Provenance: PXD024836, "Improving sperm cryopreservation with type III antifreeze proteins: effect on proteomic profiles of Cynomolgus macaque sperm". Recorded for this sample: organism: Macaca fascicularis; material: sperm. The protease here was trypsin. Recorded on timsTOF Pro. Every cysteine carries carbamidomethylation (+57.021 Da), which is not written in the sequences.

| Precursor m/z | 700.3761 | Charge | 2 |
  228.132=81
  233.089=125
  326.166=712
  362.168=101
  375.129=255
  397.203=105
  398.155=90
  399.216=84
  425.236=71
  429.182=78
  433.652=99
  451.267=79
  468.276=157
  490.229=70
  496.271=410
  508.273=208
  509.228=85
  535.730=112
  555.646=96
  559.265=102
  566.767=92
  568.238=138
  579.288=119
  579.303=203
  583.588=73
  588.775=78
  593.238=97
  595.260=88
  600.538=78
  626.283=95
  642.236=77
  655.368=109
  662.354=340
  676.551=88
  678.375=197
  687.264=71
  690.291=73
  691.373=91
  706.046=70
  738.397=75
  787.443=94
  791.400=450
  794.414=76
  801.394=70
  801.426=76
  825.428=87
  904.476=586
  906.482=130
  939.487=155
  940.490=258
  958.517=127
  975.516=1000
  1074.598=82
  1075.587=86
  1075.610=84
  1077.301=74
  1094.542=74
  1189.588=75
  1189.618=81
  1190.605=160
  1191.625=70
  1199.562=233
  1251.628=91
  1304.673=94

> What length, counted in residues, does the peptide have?
12 residues.

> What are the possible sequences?
PLDVAIECLTLR
Confidence: near certain

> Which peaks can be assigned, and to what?
326.166 is b3+; 425.236 is b4+; 468.276 is a5+; 496.271 is b5+; 662.354 is y5+; 691.373 is parent-H2O++; 738.397 is b7+; 791.400 is y6+; 904.476 is y7+; 958.517 is y8-NH3+; 975.516 is y8+; 1074.598 is y9+; 1075.610 is y9+ M+1; 1094.542 is b10-H2O+; 1189.618 is y10+

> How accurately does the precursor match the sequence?
Theoretical m/z = 700.3843, thus error = -11.7 ppm.

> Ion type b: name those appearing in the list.
b3, b4, b5 and b7.

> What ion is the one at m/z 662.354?
You are looking at y5+ at m/z 662.354, which corresponds to the last 5 residues (CLTLR), charge 1+.